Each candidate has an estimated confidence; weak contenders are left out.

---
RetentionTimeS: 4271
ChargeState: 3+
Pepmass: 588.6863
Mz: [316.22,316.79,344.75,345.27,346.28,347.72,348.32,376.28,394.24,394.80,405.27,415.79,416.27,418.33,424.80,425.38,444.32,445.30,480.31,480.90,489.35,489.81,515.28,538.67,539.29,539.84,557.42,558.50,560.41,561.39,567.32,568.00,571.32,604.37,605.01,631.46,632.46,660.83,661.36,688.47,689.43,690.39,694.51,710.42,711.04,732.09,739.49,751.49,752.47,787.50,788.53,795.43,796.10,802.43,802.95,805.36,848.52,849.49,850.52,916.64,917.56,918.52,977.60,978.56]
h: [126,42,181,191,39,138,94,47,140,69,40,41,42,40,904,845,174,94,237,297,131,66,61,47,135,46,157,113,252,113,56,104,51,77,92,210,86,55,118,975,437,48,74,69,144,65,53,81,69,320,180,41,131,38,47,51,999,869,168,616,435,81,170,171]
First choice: (+304.21)-LAAAGVEPGHLVGIR, near certain
Modifications: a TMTpro tag on the N-terminus; Calculated mass: 1763.0378 Da; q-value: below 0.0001; Protein: Long-chain-fatty-acid--CoA ligase (KY5_0297c, A0A291Q1D9); Order not fixed by the main ion series: G13-I14
Ion assignments: 345.27 y3; 347.72 y6++; 376.28 y7++; 418.33 b1; 424.80 y8++; 444.32 y4; 480.31 y9-H2O++; 489.35 b2 or y9++; 557.42 y5; 560.41 b3; 561.39 b3 isotope; 567.32 y11++; 604.37 b10++; 631.46 b4; 632.46 b4 isotope; 660.83 b11++; 688.47 b5; 689.43 b5 isotope; 694.51 y6; 710.42 b12++; 751.49 y7; 787.50 b6; 788.53 b6 isotope; 795.43 b14++; 848.52 y8; 916.64 b7; 917.56 b7 isotope; 977.60 y9

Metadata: organism=Streptomyces formicae. Sample conditions: material: whole-cell biomass; medium: SFM agar; time: 5 days growth. Protease used: trypsin. Tandem mass spectra were obtained on Orbitrap Eclipse by means of CID fragmentation. Low-resolution MS/MS; allow 0.5 m/z on fragment masses.